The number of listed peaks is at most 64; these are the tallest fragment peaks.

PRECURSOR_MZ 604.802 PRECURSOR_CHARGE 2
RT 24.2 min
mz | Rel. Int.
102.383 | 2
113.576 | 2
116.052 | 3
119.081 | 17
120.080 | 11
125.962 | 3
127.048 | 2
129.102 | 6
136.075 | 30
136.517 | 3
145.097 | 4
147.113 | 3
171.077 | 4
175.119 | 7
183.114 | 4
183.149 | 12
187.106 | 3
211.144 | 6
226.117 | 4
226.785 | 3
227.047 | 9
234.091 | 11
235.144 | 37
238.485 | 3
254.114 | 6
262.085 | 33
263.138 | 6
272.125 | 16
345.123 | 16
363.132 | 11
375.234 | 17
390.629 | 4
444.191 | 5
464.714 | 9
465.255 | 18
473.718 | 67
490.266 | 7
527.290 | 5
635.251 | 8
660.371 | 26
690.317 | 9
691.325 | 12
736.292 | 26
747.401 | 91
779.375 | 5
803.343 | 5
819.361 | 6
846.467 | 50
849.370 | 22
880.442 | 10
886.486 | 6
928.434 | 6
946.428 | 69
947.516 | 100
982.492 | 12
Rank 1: TC(cam)TIEDVSRK
Confidence: highly likely, 90%
Modifications: carbamidomethylation on C2
Chemical formula: C48H85N15O19S
Calculated monoisotopic mass: 1207.5867 Da
Cleavages seen: 4 of 9
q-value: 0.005
Source protein: E3 ubiquitin-protein ligase UHRF2 (UHRF2, Q96PU4)
Taxon: Homo sapiens
Residues whose order the peaks leave open: T1-C2, I4-V7, S8-R9
Explained peaks: 129.102 y1-18, 147.113 y1, 234.091 a2, 262.085 b2, 345.123 b3-18, 363.132 b3, 465.255 y8-18^2, 819.361 b7, 846.467 y7, 947.516 y8

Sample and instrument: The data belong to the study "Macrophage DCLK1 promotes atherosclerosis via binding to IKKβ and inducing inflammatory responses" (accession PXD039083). This one is from Homo sapiens. The sample: strain: HEK293T; material: cell lysate immunoprecipitate; genotype: Flag-DCLK1 overexpression; extract: co-immunoprecipitation. The protein sample was treated with trypsin for digestion. For these measurements the instrument was Q Exactive Plus and fragmentation was done by HCD.